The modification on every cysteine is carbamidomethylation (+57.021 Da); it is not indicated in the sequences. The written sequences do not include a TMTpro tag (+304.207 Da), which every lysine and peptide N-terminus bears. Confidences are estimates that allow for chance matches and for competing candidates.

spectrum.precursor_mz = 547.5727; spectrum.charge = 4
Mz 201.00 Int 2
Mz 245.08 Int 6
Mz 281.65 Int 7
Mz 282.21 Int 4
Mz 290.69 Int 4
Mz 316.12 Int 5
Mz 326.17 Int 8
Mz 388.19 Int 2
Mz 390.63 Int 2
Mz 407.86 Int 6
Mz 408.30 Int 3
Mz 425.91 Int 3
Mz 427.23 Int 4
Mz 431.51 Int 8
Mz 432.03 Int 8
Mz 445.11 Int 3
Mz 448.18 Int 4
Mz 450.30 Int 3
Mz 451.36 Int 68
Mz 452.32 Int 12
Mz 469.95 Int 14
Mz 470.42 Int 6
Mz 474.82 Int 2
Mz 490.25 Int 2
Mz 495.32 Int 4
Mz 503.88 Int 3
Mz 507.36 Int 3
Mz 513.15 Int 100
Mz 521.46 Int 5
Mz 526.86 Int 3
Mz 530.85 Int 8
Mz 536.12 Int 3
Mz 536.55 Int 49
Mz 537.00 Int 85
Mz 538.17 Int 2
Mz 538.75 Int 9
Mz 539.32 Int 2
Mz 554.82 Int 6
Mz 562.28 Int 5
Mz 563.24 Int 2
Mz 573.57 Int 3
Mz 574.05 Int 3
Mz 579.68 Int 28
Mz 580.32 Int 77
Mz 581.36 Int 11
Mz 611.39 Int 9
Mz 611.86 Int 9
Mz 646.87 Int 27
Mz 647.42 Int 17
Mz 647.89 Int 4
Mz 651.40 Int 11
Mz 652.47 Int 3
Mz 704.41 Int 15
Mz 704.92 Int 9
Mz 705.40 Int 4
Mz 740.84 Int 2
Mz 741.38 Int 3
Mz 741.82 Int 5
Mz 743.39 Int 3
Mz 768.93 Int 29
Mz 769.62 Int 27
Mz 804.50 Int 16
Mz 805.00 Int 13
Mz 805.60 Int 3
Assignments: y1 +K (451.36), y2 +E (580.32), y3 +A (651.40), y3++ (326.17), b5++ (611.39), b6++ +A (646.87), b7++ +D (704.41), b8++ +E (768.93), b9++ +A (804.50), y1 M+1 (452.32), y2 M+1 (581.36), y3 M+1 (652.47)
Match: LKEELADEAEK 99%
Modifications: only the fixed ones | Chemical formula: C78[13C]21H166N16[15N]6O31 | Calculated mass: 2186.2616 Da | Mass error: +0.0 ppm | Explained intensity: 36% | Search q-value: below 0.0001 | Source protein: ATPase involved in DNA repair (KY5_1296, A0A291Q4B5) | Location: 279-289 | Species: Streptomyces formicae

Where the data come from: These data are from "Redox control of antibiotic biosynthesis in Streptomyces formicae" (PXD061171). The sample was obtained from Streptomyces formicae. Biomass from SFM agar (5 days, cellophane) lysed in SDS, chloroform/methanol precipitation, trypsin digestion in SDC, TMT16plex labelling, pooled, high-pH reversed-phase fractionation, LC-MS/MS on Orbitrap Eclipse. Sample conditions: material: whole-cell biomass; medium: SFM agar; time: 5 days growth. Digestion of the proteins employed trypsin. Precursors were fragmented using CID; instrument: Orbitrap Eclipse. Fragment tolerance: 0.5 m/z.